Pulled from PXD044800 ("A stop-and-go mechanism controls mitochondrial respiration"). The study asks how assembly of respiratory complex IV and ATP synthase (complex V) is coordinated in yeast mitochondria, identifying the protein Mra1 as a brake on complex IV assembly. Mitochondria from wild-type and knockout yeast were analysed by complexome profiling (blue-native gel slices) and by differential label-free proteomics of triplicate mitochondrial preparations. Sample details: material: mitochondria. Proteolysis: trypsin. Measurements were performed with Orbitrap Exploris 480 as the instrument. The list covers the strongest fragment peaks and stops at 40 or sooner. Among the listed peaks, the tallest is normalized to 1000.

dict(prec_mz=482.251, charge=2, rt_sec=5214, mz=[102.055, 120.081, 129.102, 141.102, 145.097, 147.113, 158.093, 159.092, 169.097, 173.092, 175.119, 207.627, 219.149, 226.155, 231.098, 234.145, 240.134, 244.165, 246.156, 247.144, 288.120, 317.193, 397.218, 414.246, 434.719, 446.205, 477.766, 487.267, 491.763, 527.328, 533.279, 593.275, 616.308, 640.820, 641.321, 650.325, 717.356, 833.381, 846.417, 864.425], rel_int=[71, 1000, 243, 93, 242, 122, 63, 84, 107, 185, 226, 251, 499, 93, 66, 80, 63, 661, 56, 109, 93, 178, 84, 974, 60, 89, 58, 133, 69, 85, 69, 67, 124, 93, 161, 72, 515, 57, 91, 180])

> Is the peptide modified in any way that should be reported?
Nope.

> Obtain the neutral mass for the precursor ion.
962.487 Da. Working: subtract the proton mass 1.00728 from the m/z, then multiply by 2.

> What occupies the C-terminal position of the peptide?
K = lysine.

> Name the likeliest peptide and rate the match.
VFTEGWPK
Confidence in the match: firm

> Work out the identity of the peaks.
* 102.055 = Imm-E
* 120.081 = Imm-F
* 129.102 = y1-H2O
* 147.113 = y1
* 159.092 = Imm-W
* 219.149 = a2
* 226.155 = y2-H2O
* 231.098 = TE internal
* 244.165 = y2
* 247.144 = b2
* 288.120 = TEG internal
* 487.267 = y4
* 616.308 = y5
* 717.356 = y6
* 846.417 = y7-H2O
* 864.425 = y7

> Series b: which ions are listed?
b2.

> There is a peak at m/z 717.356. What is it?
m/z 717.356 = y6; the last 6 residues (TEGWPK), charge 1+.